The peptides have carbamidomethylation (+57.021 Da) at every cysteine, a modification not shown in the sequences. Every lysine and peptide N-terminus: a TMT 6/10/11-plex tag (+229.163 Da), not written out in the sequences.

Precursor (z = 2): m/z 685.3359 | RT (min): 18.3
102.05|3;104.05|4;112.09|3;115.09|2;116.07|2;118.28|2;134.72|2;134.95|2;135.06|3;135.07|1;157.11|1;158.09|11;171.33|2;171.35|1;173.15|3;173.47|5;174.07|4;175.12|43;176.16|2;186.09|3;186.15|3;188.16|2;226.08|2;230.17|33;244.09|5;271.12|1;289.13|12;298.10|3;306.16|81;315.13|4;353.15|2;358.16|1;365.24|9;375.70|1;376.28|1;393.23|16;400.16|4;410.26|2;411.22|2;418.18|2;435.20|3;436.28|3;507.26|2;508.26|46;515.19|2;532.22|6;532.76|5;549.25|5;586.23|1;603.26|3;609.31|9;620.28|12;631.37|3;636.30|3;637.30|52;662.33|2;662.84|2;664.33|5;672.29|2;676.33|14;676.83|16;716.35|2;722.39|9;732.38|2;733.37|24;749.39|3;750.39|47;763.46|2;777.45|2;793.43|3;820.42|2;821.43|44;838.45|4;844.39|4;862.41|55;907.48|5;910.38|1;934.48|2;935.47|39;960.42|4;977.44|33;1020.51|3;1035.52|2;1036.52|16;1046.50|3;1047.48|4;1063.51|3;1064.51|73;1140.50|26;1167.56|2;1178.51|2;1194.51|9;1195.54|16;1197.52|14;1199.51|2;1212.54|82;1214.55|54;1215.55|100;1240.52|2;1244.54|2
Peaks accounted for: 102.05: imm. E, 104.05: imm. M, 112.09: imm. R-NH3, 157.11: y1-H2O, 158.09: y1-NH3, 175.12: y1, 186.09: internal-AN, 226.08: internal-NE-H2O, 230.17: intact tag, 244.09: internal-NE, 289.13: y2-NH3, 306.16: y2, 315.13: internal-ANE, 358.16: internal-DEI, 365.24: a1, 393.23: b1, 418.18: y3-NH3, 435.20: y3, 508.26: b2, 532.22: y4-NH3, 549.25: y4, 603.26: y5-NH3, 609.31: a3, 620.28: y5, 637.30: b3, 676.33: precursor-H2O(2+), 676.83: precursor-NH3(2+), 716.35: y6-NH3, 722.39: a4, 732.38: b4-H2O, 733.37: y6, 750.39: b4, 793.43: a5, 821.43: b5, 862.41: y7, 907.48: a6, 935.47: b6, 960.42: y8-NH3, 977.44: y8, 1036.52: a7, 1046.50: b7-H2O, 1047.48: b7-NH3, 1064.51: b7
Peptide candidates:
1. YDEIANEMR: 99%
Modifications: only the fixed ones | Calculated monoisotopic mass: 1368.6547 Da | Precursor mass error: +1.9 ppm | Intensity explained: 64% | Bonds covered: 8 of 8 | Neutral mass: 1368.657 Da | Order not shown by the fragments: none

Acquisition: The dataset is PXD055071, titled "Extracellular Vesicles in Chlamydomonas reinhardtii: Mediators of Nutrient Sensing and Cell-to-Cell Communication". The biological material was derived from Chlamydomonas reinhardtii. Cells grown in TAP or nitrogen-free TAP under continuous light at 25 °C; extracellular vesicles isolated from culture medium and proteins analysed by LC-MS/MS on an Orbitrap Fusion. The peptides come from proteins digested with trypsin. Note that the data were acquired on Orbitrap Fusion with HCD fragmentation.